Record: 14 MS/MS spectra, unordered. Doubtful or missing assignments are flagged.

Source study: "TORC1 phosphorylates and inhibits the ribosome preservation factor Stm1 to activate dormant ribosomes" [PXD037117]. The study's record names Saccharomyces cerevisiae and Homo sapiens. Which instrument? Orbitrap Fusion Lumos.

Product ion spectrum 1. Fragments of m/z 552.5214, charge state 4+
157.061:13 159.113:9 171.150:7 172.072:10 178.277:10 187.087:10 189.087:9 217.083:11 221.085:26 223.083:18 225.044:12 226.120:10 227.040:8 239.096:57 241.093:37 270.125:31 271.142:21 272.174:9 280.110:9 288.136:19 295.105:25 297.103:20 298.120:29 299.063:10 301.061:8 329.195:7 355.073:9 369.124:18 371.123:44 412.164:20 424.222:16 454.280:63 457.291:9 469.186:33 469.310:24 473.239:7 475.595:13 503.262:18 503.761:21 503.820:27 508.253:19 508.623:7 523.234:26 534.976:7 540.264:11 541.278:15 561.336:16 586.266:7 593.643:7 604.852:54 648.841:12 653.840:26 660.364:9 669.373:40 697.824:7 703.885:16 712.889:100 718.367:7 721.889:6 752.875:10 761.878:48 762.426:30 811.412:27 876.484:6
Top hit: not identified

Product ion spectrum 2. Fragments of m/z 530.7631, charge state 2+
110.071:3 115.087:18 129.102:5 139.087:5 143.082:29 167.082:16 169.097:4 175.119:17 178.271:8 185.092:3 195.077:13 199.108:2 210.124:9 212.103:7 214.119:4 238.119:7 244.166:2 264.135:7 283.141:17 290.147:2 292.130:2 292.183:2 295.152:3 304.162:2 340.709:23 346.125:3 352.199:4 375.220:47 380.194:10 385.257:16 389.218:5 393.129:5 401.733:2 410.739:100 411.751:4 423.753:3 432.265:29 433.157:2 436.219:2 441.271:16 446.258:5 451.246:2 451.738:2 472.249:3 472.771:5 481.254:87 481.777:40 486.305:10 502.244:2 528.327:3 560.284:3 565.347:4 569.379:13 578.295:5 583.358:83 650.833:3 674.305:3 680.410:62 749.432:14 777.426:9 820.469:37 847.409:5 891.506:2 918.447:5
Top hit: unknown

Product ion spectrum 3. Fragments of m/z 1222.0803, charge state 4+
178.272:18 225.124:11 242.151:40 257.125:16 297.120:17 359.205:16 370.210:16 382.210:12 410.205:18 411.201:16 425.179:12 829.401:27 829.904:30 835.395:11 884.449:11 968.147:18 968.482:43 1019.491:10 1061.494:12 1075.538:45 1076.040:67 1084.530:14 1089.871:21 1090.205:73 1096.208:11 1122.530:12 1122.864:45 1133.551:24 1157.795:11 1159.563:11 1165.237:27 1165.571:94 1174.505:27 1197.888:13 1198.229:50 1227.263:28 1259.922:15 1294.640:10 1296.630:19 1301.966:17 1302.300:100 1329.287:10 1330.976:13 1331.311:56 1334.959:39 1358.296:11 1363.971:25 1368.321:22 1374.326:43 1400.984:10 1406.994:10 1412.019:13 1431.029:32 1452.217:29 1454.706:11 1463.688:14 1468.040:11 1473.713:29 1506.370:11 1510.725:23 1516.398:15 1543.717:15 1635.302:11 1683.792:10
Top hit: not identified

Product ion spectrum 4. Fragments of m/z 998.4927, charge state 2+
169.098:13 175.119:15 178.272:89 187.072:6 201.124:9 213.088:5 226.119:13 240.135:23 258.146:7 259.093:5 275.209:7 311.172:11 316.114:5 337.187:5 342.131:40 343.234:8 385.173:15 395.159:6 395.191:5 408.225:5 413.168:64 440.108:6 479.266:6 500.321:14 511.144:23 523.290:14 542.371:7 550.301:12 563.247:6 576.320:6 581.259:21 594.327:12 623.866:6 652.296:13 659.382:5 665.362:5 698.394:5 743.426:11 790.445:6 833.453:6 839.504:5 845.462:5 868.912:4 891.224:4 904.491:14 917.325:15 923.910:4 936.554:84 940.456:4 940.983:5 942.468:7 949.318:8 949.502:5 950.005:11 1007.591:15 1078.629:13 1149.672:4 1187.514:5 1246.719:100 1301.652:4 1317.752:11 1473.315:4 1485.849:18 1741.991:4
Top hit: [+42.0106]-SET[+79.9663]APAAPAAAPPAEKAPVK - 0.85; alternatively [+42.0106]-S[+79.9663]ETAPAAPAAAPPAEKAPVK - 0.15
Mods: acetylation on the N-terminus and phosphorylation on T3
Elemental formula: C85H139N22O31P
Calculated monoisotopic mass: 1994.9714 Da
Intensity explained: 64%
Bond coverage: 12 of 19
Marked peaks (first sequence):
169.098 13 int AP
175.119 15 ?
178.272 89 ?
187.072 6 ?
201.124 9 ?
213.088 5 ?
226.119 13 ?
240.135 23 int APA
258.146 7 int EK
259.093 5 b2
275.209 7 ?
311.172 11 int APAA
316.114 5 ?
337.187 5 int PAAP
342.131 40 b3-H3PO4
343.234 8 y3
385.173 15 ?
395.159 6 ?
395.191 5 int PPAE
408.225 5 int PAAPA
413.168 64 b4-H3PO4
440.108 6 b3
479.266 6 int PAAPAA
500.321 14 ?
511.144 23 b4
523.290 14 int PPAEK
542.371 7 y5
550.301 12 ?
563.247 6 ?
576.320 6 ?
581.259 21 b6-H3PO4
594.327 12 int PPAEKA
623.866 6 y13^2
652.296 13 b7-H3PO4
659.382 5 y14^2
665.362 5 ?
698.394 5 ?
743.426 11 y16^2
790.445 6 ?
833.453 6 ?
839.504 5 y8
845.462 5 ?
868.912 4 ?
891.224 4 ?
904.491 14 ?
917.325 15 ?
923.910 4 ?
936.554 84 y9
940.456 4 ?
940.983 5 ?
942.468 7 ?
949.318 8 ?
949.502 5 parent-H3PO4^2
950.005 11 parent-H3PO4^2 M+1
1007.591 15 y10
1078.629 13 y11
1149.672 4 y12
1187.514 5 ?
1246.719 100 y13
1301.652 4 ?
1317.752 11 y14
1473.315 4 ?
1485.849 18 y16
1741.991 4 ?

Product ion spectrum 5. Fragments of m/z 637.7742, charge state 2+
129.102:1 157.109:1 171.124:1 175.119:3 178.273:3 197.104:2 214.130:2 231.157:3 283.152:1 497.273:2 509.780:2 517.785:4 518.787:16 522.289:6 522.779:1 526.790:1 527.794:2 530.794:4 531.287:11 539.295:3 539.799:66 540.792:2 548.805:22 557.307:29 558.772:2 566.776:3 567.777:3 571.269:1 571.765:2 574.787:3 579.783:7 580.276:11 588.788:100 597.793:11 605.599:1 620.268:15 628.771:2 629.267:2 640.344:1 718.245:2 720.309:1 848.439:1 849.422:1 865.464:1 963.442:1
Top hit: GRS[+79.9663]RT[+79.9663]PPTSR - 0.99
Mods: phosphorylation on S3 and phosphorylation on T5
Elemental formula: C44H81N19O21P2
Calculated monoisotopic mass: 1273.5330 Da
Intensity explained: 46%
Bond coverage: 3 of 9
Marked peaks:
129.102 1 ?
157.109 1 y1-H2O
171.124 1 ?
175.119 3 y1
178.273 3 ?
197.104 2 b2-NH3
214.130 2 b2
231.157 3 ?
283.152 1 b3-H3PO4
497.273 2 ?
509.780 2 ?
517.785 4 ?
518.787 16 ?
522.289 6 ?
522.779 1 ?
526.790 1 ?
527.794 2 ?
530.794 4 ?
531.287 11 ?
539.295 3 y5-H2O
539.799 66 ?
540.792 2 ?
548.805 22 ?
557.307 29 y5
558.772 2 ?
566.776 3 ?
567.777 3 ?
571.269 1 ?
571.765 2 ?
574.787 3 ?
579.783 7 ?
580.276 11 ?
588.788 100 parent-H3PO4^2
597.793 11 ?
605.599 1 ?
620.268 15 b5-H3PO4
628.771 2 parent-H2O^2
629.267 2 parent-NH3^2
640.344 1 y6-H3PO4
718.245 2 b5
720.309 1 y6-H2O
848.439 1 ?
849.422 1 ?
865.464 1 ?
963.442 1 y8-H3PO4

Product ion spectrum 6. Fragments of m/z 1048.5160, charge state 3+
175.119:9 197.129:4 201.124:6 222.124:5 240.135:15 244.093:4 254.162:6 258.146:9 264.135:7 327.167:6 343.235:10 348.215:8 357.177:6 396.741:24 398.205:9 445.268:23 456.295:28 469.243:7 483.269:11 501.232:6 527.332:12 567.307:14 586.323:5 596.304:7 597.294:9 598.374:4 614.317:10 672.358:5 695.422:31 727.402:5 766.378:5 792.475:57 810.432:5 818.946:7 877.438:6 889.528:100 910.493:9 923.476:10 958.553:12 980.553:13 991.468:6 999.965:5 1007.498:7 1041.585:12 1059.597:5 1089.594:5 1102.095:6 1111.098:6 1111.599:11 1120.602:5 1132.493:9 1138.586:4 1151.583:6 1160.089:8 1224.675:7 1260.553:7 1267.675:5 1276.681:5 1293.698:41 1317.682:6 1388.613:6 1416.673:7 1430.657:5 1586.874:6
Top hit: LSGINEIPRPFS[+79.9663]PPVTSNTS[+79.9663]PPPAAPLAR - 0.70; alternatively LSGINEIPRPFSPPVTS[+79.9663]NTS[+79.9663]PPPAAPLAR - 0.20; alternatively LSGINEIPRPFSPPVT[+79.9663]SNTS[+79.9663]PPPAAPLAR - 0.05
Marked peaks (first sequence):
175.119 9 y1
197.129 4 int PV
201.124 6 b2
222.124 5 ?
240.135 15 b3-H2O
244.093 4 int NE
254.162 6 int PR
258.146 9 b3
264.135 7 ?
327.167 6 ?
343.235 10 ?
348.215 8 y7^2
357.177 6 int INE
396.741 24 y8^2
398.205 9 ?
445.268 23 y9^2
456.295 28 y4
469.243 7 ?
483.269 11 ?
501.232 6 ?
527.332 12 y5
567.307 14 ?
586.323 5 a6
596.304 7 b6-H2O
597.294 9 b6-NH3
598.374 4 y6
614.317 10 b6
672.358 5 ?
695.422 31 y7
727.402 5 b7
766.378 5 ?
792.475 57 y8
810.432 5 ?
818.946 7 ?
877.438 6 ?
889.528 100 y9
910.493 9 ?
923.476 10 ?
958.553 12 y10-H3PO4
980.553 13 b9
991.468 6 ?
999.965 5 ?
1007.498 7 ?
1041.585 12 ?
1059.597 5 b10-H2O
1089.594 5 ?
1102.095 6 ?
1111.098 6 ?
1111.599 11 ?
1120.602 5 ?
1132.493 9 ?
1138.586 4 ?
1151.583 6 ?
1160.089 8 y22-H3PO4^2
1224.675 7 b11
1260.553 7 ?
1267.675 5 ?
1276.681 5 ?
1293.698 41 b12-H3PO4
1317.682 6 ?
1388.613 6 ?
1416.673 7 ?
1430.657 5 ?
1586.874 6 b15-H3PO4

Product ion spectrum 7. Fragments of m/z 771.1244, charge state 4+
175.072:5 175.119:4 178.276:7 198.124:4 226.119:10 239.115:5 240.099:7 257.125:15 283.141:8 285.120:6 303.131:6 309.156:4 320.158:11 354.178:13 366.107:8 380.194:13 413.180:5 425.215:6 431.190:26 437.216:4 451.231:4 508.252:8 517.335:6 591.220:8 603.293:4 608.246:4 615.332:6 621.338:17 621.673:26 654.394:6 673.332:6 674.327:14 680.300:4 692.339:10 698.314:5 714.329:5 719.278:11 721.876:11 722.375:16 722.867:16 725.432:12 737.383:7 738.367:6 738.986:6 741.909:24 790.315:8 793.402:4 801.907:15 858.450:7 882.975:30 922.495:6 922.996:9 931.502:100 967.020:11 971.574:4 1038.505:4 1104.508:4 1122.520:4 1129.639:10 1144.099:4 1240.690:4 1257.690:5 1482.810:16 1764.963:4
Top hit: SSQQPST[+79.9663]PQQAPPGQPQQGTFVAHKEIK - 0.65; alternatively SSQQPS[+79.9663]TPQQAPPGQPQQGTFVAHKEIK - 0.30
Marked peaks (first sequence):
175.072 5 b2
175.119 4 ?
178.276 7 ?
198.124 4 int QP-CO
226.119 10 int QP
239.115 5 ?
240.099 7 ?
257.125 15 int QQ
283.141 8 int PGQ
285.120 6 b3-H2O
303.131 6 b3
309.156 4 ?
320.158 11 ?
354.178 13 int QQP
366.107 8 int PST[+79.9663]
380.194 13 int PPGQ
413.180 5 b4-H2O
425.215 6 int PQQA
431.190 26 b4
437.216 4 ?
451.231 4 ?
508.252 8 int PGQPQ
517.335 6 y4
591.220 8 int PST[+79.9663]PQ
603.293 4 ?
608.246 4 ?
615.332 6 ?
621.338 17 y17^3
621.673 26 y17^3 M+1
654.394 6 y5
673.332 6 ?
674.327 14 ?
680.300 4 ?
692.339 10 ?
698.314 5 b7-H3PO4
714.329 5 ?
719.278 11 int PST[+79.9663]PQQ
721.876 11 ?
722.375 16 ?
722.867 16 ?
725.432 12 y6
737.383 7 ?
738.367 6 ?
738.986 6 ?
741.909 24 y13^2
790.315 8 ?
793.402 4 ?
801.907 15 ?
858.450 7 ?
882.975 30 y16^2
922.495 6 y17-H2O^2
922.996 9 y17-NH3^2
931.502 100 y17^2
967.020 11 y18^2
971.574 4 y8
1038.505 4 ?
1104.508 4 ?
1122.520 4 b11-H3PO4
1129.639 10 y10
1144.099 4 ?
1240.690 4 ?
1257.690 5 y11
1482.810 16 y13
1764.963 4 ?

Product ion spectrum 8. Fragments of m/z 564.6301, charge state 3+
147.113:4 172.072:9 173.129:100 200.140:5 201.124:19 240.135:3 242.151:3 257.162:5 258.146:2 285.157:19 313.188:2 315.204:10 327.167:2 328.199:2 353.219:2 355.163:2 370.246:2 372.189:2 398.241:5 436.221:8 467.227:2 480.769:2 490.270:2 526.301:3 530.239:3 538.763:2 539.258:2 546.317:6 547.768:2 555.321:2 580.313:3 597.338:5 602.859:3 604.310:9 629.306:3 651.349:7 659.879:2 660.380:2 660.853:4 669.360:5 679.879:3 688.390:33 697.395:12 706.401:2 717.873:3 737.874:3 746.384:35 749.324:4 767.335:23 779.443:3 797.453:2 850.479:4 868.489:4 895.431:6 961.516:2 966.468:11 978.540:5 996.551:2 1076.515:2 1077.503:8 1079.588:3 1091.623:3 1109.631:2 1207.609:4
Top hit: SLGNILQAKPTSS[+79.9663]PAK - 0.75; alternatively SLGNILQAKPTS[+79.9663]SPAK - 0.20; alternatively SLGNILQAKPT[+79.9663]SSPAK - 0.05
Marked peaks (first sequence):
147.113 4 y1
172.072 9 int GN
173.129 100 a2
200.140 5 y2-H2O
201.124 19 b2
240.135 3 b3-H2O
242.151 3 int LQ
257.162 5 ?
258.146 2 b3
285.157 19 int LGN
313.188 2 int LQA
315.204 10 y3
327.167 2 ?
328.199 2 int QAK
353.219 2 ?
355.163 2 b4-NH3
370.246 2 ?
372.189 2 b4
398.241 5 int LGNI
436.221 8 ?
467.227 2 ?
480.769 2 ?
490.270 2 ?
526.301 3 ?
530.239 3 ?
538.763 2 y10-H2O^2
539.258 2 y10-NH3^2
546.317 6 ?
547.768 2 y10^2
555.321 2 y11-H3PO4^2
580.313 3 ?
597.338 5 ?
602.859 3 ?
604.310 9 y11^2
629.306 3 ?
651.349 7 ?
659.879 2 ?
660.380 2 ?
660.853 4 y12^2
669.360 5 y7-H3PO4
679.879 3 ?
688.390 33 ?
697.395 12 y14-H3PO4^2
706.401 2 ?
717.873 3 y13^2
737.874 3 b14^2
746.384 35 y14^2
749.324 4 y7-H2O
767.335 23 y7
779.443 3 b8-H2O
797.453 2 b8
850.479 4 ?
868.489 4 y9-H3PO4
895.431 6 y8
961.516 2 ?
966.468 11 y9
978.540 5 ?
996.551 2 y10-H3PO4
1076.515 2 y10-H2O
1077.503 8 y10-NH3
1079.588 3 ?
1091.623 3 ?
1109.631 2 y11-H3PO4
1207.609 4 y11

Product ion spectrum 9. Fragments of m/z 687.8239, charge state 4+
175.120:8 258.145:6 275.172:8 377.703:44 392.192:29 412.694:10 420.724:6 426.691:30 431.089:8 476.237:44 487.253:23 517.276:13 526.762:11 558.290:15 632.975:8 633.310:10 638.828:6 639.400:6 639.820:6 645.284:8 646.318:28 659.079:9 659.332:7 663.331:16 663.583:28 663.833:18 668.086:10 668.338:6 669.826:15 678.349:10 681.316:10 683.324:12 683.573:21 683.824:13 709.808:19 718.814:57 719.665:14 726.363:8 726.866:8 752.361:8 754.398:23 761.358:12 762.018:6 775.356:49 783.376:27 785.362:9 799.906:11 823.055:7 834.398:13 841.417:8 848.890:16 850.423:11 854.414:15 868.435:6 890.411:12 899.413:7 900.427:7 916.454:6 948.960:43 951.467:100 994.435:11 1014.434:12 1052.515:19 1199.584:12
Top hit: no confident match

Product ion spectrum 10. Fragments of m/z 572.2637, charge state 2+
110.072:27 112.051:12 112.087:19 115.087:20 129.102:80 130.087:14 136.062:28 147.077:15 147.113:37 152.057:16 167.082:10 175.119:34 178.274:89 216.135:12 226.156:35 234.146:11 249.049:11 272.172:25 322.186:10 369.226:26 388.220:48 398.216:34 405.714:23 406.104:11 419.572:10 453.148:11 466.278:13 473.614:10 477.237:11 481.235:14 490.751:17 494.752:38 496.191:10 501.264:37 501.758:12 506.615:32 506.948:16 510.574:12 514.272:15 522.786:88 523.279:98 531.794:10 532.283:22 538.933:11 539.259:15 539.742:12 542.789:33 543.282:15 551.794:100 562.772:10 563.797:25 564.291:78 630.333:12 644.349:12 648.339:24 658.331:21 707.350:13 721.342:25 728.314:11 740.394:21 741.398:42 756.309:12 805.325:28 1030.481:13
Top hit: unassigned

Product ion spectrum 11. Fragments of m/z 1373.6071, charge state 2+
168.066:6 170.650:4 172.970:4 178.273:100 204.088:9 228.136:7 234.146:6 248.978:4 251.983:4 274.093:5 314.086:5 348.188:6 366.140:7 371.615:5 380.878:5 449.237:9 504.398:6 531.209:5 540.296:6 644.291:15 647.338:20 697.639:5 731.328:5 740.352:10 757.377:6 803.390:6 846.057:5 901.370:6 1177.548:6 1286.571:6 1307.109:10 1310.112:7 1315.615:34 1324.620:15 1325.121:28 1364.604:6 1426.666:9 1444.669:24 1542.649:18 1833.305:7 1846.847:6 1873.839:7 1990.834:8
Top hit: not identified

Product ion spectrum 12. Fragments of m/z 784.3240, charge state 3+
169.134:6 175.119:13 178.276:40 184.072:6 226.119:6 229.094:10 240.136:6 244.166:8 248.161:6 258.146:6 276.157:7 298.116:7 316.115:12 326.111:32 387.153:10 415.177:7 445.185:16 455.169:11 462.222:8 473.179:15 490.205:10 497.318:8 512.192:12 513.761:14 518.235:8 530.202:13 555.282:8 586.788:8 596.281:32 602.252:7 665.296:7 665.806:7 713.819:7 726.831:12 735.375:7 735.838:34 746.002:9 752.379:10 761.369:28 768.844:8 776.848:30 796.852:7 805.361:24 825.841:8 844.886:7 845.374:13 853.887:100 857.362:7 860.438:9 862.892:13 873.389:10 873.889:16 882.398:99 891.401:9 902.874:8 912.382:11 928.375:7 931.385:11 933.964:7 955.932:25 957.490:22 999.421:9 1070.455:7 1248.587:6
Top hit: none found

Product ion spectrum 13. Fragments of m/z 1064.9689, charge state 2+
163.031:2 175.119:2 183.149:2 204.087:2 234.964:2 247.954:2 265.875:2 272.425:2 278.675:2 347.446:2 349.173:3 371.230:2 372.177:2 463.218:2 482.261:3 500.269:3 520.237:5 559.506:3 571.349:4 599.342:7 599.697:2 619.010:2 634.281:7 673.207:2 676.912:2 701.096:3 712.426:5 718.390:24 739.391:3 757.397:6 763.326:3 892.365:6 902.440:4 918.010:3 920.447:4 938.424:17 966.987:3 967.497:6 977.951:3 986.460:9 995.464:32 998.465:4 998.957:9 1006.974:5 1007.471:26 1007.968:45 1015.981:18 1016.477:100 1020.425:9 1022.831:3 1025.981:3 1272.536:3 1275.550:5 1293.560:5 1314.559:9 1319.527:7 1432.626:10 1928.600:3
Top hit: KLEEVLS[+79.9663]TEGAEENGNSDK - 0.60; alternatively KLEEVLST[+79.9663]EGAEENGNSDK - 0.35
Marked peaks (first sequence):
163.031 2 ?
175.119 2 ?
183.149 2 ?
204.087 2 ?
234.964 2 ?
247.954 2 ?
265.875 2 ?
272.425 2 ?
278.675 2 ?
347.446 2 ?
349.173 3 y3
371.230 2 b3
372.177 2 ?
463.218 2 y4
482.261 3 b4-H2O
500.269 3 b4
520.237 5 y5
559.506 3 ?
571.349 4 a5
599.342 7 b5
599.697 2 ?
619.010 2 ?
634.281 7 y6
673.207 2 ?
676.912 2 ?
701.096 3 ?
712.426 5 b6
718.390 24 ?
739.391 3 ?
757.397 6 ?
763.326 3 y7
892.365 6 y8
902.440 4 ?
918.010 3 ?
920.447 4 ?
938.424 17 ?
966.987 3 ?
967.497 6 ?
977.951 3 ?
986.460 9 ?
995.464 32 ?
998.465 4 ?
998.957 9 ?
1006.974 5 ?
1007.471 26 ?
1007.968 45 ?
1015.981 18 parent-H3PO4^2
1016.477 100 ?
1020.425 9 y10
1022.831 3 ?
1025.981 3 ?
1272.536 3 ?
1275.550 5 ?
1293.560 5 ?
1314.559 9 ?
1319.527 7 y13-H3PO4
1432.626 10 y14-H3PO4
1928.600 3 ?

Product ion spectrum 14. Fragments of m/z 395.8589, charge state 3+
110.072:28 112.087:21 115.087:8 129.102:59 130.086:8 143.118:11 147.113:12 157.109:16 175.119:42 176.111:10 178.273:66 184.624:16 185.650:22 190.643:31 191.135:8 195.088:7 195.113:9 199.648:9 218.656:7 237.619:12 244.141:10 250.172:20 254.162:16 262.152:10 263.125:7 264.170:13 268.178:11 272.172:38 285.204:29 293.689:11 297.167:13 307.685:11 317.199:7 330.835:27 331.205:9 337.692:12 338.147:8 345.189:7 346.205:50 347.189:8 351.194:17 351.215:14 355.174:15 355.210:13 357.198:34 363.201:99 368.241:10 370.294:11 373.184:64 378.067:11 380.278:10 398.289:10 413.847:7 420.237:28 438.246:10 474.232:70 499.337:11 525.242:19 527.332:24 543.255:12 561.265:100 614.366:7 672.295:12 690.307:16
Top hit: RKLESTES[+79.9663]R - 0.70; alternatively RKLEST[+79.9663]ESR - 0.25
Marked peaks (first sequence):
110.072 28 ?
112.087 21 imm R-NH3
115.087 8 ?
129.102 59 ?
130.086 8 ?
143.118 11 ?
147.113 12 ?
157.109 16 y1-H2O
175.119 42 y1
176.111 10 ?
178.273 66 ?
184.624 16 ?
185.650 22 ?
190.643 31 b3-H2O^2
191.135 8 b3-NH3^2
195.088 7 ?
195.113 9 ?
199.648 9 b3^2
218.656 7 ?
237.619 12 y4-H3PO4^2
244.141 10 y2-H3PO4
250.172 20 ?
254.162 16 ?
262.152 10 ?
263.125 7 ?
264.170 13 b4^2
268.178 11 b2-NH3
272.172 38 ?
285.204 29 b2
293.689 11 ?
297.167 13 ?
307.685 11 b5^2
317.199 7 ?
330.835 27 ?
331.205 9 ?
337.692 12 ?
338.147 8 ?
345.189 7 ?
346.205 50 ?
347.189 8 ?
351.194 17 ?
351.215 14 ?
355.174 15 ?
355.210 13 ?
357.198 34 ?
363.201 99 parent-H3PO4^3
368.241 10 ?
370.294 11 a3
373.184 64 y3-H3PO4
378.067 11 ?
380.278 10 b3-H2O
398.289 10 b3
413.847 7 ?
420.237 28 ?
438.246 10 ?
474.232 70 y4-H3PO4
499.337 11 a4
525.242 19 ?
527.332 24 b4
543.255 12 ?
561.265 100 y5-H3PO4
614.366 7 b5
672.295 12 ?
690.307 16 y6-H3PO4